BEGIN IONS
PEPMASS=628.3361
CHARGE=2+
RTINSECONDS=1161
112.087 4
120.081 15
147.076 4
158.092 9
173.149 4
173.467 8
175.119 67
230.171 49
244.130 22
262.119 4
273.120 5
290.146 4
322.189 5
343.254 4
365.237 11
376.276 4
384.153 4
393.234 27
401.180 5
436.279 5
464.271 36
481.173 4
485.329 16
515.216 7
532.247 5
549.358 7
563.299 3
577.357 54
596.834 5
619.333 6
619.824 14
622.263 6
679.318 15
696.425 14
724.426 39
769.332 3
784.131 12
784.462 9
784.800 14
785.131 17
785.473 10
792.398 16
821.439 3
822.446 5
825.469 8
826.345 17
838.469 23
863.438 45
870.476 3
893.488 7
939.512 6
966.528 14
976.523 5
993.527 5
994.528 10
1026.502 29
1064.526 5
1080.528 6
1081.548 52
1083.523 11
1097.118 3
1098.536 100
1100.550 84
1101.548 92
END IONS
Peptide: [TMT6plex]-YALFNQDR (confidence 99%)
Mods: a TMT 6/10/11-plex tag on the N-terminus | Calculated mass: 1254.6560 Da | Share of listed intensity explained: 51% | Bond coverage: 7 of 7 | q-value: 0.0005 | From protein: Pherophorin domain-containing protein (CHLRE_11g481600v5, A8J788) | Residues: 200-207 | Species: Chlamydomonas reinhardtii | Neutral mass: 1254.658 Da | Order taken from the database: none
Interpreted peaks: 112.087 = R-NH3 immonium; 120.081 = F immonium; 158.092 = y1-NH3; 175.119 = y1; 230.171 = cleaved tag; 262.119 = internal FN; 273.120 = y2-NH3; 290.146 = y2; 365.237 = a1; 393.234 = b1; 401.180 = y3-NH3; 436.279 = a2; 464.271 = b2; 515.216 = y4-NH3; 532.247 = y4; 549.358 = a3; 577.357 = b3; 619.333 = prec-H2O++; 619.824 = prec-NH3++; 679.318 = y5; 696.425 = a4; 724.426 = b4; 792.398 = y6; 821.439 = b5-NH3; 838.469 = b5; 863.438 = y7; 966.528 = b6; 1064.526 = b7-NH3; 1081.548 = b7

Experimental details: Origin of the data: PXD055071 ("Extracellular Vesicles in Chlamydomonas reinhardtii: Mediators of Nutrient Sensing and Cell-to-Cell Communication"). Sample organism: Chlamydomonas reinhardtii. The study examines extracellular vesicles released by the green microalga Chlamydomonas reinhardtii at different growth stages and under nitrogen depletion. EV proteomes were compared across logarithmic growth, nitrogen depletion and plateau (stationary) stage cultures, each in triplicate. Experimental condition: material: extracellular vesicles from culture medium. Digestion protease: trypsin. The spectra come from Orbitrap Fusion, and fragmentation was by HCD.